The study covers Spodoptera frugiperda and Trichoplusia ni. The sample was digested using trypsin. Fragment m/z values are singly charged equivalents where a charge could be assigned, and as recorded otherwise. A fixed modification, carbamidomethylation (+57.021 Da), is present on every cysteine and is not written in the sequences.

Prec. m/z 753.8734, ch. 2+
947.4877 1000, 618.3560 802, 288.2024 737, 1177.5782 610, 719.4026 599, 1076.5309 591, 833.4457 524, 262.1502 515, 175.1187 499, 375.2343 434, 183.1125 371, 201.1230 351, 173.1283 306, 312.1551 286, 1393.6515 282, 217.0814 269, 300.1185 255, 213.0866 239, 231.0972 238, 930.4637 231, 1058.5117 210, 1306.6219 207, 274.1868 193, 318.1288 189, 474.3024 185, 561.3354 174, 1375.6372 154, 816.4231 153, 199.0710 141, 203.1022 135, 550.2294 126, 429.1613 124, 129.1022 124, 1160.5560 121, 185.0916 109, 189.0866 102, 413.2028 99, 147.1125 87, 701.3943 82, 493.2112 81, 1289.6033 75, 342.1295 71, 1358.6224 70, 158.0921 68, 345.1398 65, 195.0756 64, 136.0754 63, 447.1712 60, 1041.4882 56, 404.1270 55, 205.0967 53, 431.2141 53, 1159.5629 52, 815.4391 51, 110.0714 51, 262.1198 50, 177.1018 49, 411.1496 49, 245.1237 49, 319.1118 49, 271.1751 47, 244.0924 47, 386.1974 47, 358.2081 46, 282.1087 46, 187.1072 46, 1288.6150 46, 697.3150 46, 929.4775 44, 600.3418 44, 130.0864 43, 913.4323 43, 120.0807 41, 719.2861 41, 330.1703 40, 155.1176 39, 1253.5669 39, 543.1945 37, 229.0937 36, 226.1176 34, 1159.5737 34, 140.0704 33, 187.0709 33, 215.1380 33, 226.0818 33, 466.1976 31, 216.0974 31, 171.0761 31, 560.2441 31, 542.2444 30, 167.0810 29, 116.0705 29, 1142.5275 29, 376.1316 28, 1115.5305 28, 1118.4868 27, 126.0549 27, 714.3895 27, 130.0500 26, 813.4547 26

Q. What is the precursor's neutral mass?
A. 1505.732 Da, which is the difference m/z − 1.00728 multiplied by 2.

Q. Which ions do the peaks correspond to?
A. 175.12 -> y1 | 262.15 -> y2 | 375.23 -> y3 | 474.30 -> y4 | 561.34 -> y5 | 618.36 -> y6 | 719.40 -> y7 | 833.45 -> y8 | 947.49 -> y9 | 1076.53 -> y10 | 1177.58 -> y11 | 1306.62 -> y12 | 1393.65 -> y13 | 201.12 -> b2 | 431.21 -> b4 | 158.09 -> y1-NH3 | 245.12 -> y2-NH3 | 358.21 -> y3-NH3 | 600.34 -> y6-H2O | 701.39 -> y7-H2O | 815.44 -> y8-H2O | 816.42 -> y8-NH3 | 929.48 -> y9-H2O | 930.46 -> y9-NH3 | 1058.51 -> y10-H2O | 1159.57 -> y11-H2O | 1160.56 -> y11-NH3 | 1288.62 -> y12-H2O | 1289.60 -> y12-NH3 | 1375.64 -> y13-H2O | 183.11 -> b2-H2O | 312.16 -> b3-H2O | 413.20 -> b4-H2O | 542.24 -> b5-H2O | 173.13 -> a2 | 187.11 -> SV internal | 189.09 -> SE-CO internal | 199.07 -> SE-H2O internal | 203.10 -> ET-CO internal | 213.09 -> ET-H2O internal | 216.10 -> NT internal | 217.08 -> SE internal | 226.08 -> EN-H2O internal | 229.09 -> NN internal | 231.10 -> ET internal | 244.09 -> EN internal | 300.12 -> SET-H2O internal | 318.13 -> SET internal | 345.14 -> TEN internal | 447.17 -> SETE internal

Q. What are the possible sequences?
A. ISETENNTGSVLSR, 99%

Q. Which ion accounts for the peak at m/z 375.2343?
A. The signal at m/z 375.2343 is annotated y3: the last 3 residues (LSR), charge 1+.

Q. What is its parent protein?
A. Mini-chromosome maintenance complex-binding protein (LOC126910638, A0A9R0DLE7, Spodoptera frugiperda), residues 185 to 198.

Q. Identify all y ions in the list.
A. y1, y2, y3, y4, y5, y6, y7, y8, y9, y10, y11, y12 and y13.